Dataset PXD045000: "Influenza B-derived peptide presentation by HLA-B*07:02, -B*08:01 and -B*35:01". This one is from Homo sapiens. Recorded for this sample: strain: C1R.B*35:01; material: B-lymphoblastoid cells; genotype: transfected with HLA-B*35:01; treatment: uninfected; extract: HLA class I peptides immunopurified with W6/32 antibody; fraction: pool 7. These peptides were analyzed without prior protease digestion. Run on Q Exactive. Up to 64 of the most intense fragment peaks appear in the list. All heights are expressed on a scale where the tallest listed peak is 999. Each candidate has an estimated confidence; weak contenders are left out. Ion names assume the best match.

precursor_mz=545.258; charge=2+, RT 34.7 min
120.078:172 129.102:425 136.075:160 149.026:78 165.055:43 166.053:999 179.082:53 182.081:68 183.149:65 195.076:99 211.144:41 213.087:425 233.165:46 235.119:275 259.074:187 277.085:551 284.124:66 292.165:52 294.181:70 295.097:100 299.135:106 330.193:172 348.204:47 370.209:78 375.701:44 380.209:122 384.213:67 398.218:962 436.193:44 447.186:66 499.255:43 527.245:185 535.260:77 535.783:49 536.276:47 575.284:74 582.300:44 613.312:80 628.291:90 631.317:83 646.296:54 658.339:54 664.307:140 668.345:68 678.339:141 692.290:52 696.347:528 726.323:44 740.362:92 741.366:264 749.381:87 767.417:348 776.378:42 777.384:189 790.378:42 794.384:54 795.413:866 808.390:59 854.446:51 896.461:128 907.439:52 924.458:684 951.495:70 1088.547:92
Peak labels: {"166.05": "y1", "295.10": "y2", "692.29": "y6", "398.22": "b3", "582.30": "b5", "696.35": "b6", "795.41": "b7", "924.46": "b8", "277.09": "y2-H2O", "628.29": "y6-CH4SO", "380.21": "b3-H2O", "678.34": "b6-H2O", "233.17": "a2", "767.42": "a7", "896.46": "a8", "299.14": "internal-PSN", "436.19": "internal-HPSN", "527.25": "internal-PSNVE", "120.08": "immonium F"}
Suggested sequence: LFHPSNVEM(+15.99)
Assignment confidence: 99%
PTMs: oxidation on M9 | Elemental formula: C48H72N12O15S | Calculated mass: 1088.4961 Da | Intensity explained: 58% | Backbone bonds with an ion: 5 of 8 | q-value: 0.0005 | Order taken from the database: L1-H3, P4-S5
Likely also present: HPIPGEYKF (2+, m/z 544.28): b2 235.12, y2 294.18, b3 348.20, b6 631.32, y6 740.36, b7 794.38